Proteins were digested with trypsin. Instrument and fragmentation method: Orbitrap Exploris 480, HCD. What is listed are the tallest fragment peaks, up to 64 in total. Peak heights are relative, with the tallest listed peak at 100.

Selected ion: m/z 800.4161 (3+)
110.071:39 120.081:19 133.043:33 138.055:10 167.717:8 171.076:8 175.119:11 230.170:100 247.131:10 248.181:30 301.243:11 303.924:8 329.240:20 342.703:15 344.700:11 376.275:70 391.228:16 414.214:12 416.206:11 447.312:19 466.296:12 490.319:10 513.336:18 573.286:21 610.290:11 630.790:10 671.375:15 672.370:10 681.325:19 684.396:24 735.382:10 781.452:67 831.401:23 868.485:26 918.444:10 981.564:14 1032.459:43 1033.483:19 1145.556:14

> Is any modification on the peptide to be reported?
Yes. On the peptide: a TMT 6/10/11-plex tag on the N-terminus, carbamidomethylation on C6, carbamidomethylation on C10 and a TMT 6/10/11-plex tag on K19.

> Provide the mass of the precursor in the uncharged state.
The calculation (m/z − 1.00728) × 3 returns 2398.226 Da.

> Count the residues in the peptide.
Its length is 19 residues.

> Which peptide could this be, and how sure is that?
[+229.1629]-VNNGGC[+57.0215]SNLC[+57.0215]LLSPGGGHK[+229.1629] - very strong

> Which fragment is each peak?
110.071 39 immonium H
120.081 19 ?
133.043 33 immonium C(cam)
138.055 10 ?
167.717 8 ?
171.076 8 ?
175.119 11 ?
230.170 100 intact tag
247.131 10 ?
248.181 30 ?
301.243 11 a1
303.924 8 ?
329.240 20 b1
342.703 15 y5 2+
344.700 11 ?
376.275 70 y1
391.228 16 y6 2+
414.214 12 ?
416.206 11 ?
447.312 19 ?
466.296 12 ?
490.319 10 ?
513.336 18 y2
573.286 21 ?
610.290 11 ?
630.790 10 ?
671.375 15 b5
672.370 10 ?
681.325 19 ?
684.396 24 y5
735.382 10 ?
781.452 67 y6
831.401 23 b6
868.485 26 y7
918.444 10 b7
981.564 14 y8
1032.459 43 b8
1033.483 19 ?
1145.556 14 b9

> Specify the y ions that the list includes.
y1, y2, y5, y6, y7 and y8.